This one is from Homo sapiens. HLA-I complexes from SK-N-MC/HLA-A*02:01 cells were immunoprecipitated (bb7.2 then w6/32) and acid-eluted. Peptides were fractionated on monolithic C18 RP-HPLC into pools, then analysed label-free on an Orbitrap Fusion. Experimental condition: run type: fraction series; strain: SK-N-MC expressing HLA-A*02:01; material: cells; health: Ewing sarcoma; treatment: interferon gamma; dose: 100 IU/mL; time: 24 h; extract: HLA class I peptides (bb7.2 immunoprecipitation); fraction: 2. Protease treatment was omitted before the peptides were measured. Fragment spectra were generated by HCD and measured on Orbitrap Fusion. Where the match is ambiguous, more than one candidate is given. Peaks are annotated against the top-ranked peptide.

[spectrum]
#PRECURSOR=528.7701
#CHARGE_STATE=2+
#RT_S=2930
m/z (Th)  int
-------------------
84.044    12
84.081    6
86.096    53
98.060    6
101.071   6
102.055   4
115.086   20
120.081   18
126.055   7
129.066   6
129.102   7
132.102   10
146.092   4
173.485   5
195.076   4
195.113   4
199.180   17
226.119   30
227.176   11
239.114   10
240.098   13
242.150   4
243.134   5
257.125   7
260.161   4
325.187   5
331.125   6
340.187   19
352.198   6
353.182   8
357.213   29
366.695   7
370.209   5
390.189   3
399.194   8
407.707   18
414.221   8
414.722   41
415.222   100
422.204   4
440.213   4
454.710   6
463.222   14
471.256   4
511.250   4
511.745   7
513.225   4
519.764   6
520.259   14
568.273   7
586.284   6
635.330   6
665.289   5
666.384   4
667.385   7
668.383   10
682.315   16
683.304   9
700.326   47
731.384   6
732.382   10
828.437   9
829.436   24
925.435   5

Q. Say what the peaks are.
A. 132.102 -> y1; 260.161 -> y2; 357.213 -> y3; 471.256 -> y4; 257.125 -> b2; 370.209 -> b3; 586.284 -> b5; 700.326 -> b6; 925.435 -> b8; 242.150 -> y2-18; 243.134 -> y2-17; 340.187 -> y3-17; 239.114 -> b2-18; 240.098 -> b2-17; 352.198 -> b3-18; 353.182 -> b3-17; 440.213 -> b4-17; 568.273 -> b5-18; 682.315 -> b6-18; 683.304 -> b6-17; 101.071 -> a1; 519.764 -> precursor-18^2; 520.259 -> precursor-17^2; 331.125 -> internal-SEN; 84.044 -> imm E-18; 86.096 -> imm L/I; 102.055 -> imm E

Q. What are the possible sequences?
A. QQISENPQL [confident, 99%]

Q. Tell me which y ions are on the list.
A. y1, y2, y3 and y4.

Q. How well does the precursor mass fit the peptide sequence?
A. Computed m/z 528.7696, giving +0.9 ppm error.